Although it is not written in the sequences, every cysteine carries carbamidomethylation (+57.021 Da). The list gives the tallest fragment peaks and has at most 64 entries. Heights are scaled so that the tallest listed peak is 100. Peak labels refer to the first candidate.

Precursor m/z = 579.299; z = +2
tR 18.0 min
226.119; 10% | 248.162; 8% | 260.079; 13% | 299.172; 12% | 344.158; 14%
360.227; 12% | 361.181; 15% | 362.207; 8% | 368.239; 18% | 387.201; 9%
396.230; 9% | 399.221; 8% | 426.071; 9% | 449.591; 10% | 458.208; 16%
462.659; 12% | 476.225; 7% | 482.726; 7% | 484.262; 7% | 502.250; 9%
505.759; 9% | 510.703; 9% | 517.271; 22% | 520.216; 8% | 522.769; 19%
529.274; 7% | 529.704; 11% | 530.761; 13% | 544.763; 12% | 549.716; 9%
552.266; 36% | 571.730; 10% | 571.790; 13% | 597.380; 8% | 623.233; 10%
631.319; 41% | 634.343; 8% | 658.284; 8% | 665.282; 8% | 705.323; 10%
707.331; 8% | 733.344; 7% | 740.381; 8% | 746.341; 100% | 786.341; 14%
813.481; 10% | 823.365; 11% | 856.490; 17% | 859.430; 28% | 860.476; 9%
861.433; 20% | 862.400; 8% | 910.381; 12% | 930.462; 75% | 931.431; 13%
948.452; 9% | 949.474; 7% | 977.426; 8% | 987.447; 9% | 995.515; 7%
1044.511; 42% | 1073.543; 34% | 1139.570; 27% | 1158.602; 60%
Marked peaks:
361.181 y3 +GER
517.271 y5 +GV
631.319 y6 +N
746.341 y7 +D
859.430 y8 +I
930.462 y9 +A
1044.511 y10 +N
299.172 b3 +INA
344.158 y3-NH3
Best hit: INAIDNGVGER (0.99)
Elemental formula: C47H80N16O18; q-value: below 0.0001; Protein match: Release factor glutamine methyltransferase (hemK, Q57B23); Location: 159-169; Taxon: Brucella abortus; Order not fixed by the main ion series: G7-V8, G9-R11

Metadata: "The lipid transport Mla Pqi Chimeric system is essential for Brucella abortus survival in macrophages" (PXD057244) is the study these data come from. Source species: Brucella abortus. Experimental condition: material: cell lysate; extract: Strep-tag affinity pull-down of MpcA (MagStrep XT beads). Cleavage enzyme: trypsin. The spectra were recorded on timsTOF Pro.